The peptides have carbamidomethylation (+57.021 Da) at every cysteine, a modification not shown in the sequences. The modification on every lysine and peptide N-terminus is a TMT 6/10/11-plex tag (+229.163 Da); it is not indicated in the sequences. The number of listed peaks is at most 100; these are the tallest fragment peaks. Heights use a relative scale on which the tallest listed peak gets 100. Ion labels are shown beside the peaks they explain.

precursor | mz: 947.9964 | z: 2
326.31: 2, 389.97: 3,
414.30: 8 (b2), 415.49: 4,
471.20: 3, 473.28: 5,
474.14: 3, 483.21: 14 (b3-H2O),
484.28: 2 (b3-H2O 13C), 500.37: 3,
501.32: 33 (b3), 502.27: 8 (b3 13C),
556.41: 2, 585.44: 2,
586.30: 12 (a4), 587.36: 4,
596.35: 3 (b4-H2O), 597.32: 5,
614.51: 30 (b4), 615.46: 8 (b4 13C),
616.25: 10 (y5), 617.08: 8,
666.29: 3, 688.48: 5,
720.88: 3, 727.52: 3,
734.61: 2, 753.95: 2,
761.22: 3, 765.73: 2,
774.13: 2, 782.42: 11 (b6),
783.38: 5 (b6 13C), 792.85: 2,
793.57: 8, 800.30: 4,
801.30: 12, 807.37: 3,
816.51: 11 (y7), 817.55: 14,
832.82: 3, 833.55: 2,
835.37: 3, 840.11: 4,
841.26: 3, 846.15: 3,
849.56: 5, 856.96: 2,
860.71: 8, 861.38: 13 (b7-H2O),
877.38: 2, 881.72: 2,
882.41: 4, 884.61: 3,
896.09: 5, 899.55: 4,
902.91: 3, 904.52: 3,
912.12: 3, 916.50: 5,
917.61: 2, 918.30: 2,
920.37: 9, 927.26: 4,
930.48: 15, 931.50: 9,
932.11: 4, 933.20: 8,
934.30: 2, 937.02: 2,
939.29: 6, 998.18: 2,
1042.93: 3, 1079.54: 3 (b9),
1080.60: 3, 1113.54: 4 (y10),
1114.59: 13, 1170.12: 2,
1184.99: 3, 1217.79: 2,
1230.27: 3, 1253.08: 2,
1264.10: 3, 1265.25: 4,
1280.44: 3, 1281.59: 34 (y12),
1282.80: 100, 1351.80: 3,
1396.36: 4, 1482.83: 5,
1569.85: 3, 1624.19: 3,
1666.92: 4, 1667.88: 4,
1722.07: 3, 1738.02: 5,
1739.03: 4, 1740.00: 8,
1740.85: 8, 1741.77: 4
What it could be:
#1 PSSIPAPAEAEAWSPR	99%
Modifications: only the fixed ones
Formula: C82[13C]4H132N21[15N]O26
Monoisotopic mass: 1893.9788 Da
Backbone bonds with an ion: 6 of 15
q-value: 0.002
Species: Homo sapiens
Measured neutral mass: 1893.978 Da

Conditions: Species of origin: Homo sapiens. Experimental condition: material: cells (streptavidin-enriched proximity-labeled proteins); genotype: doxycycline-inducible AT1R-APEX overexpression; extract: biotin-streptavidin enrichment; method: TMT multiplexed labeling, Orbitrap. Proteins were proteolysed with trypsin. Which fragmentation method? CID. Fragment m/z values are accurate only to about 0.5.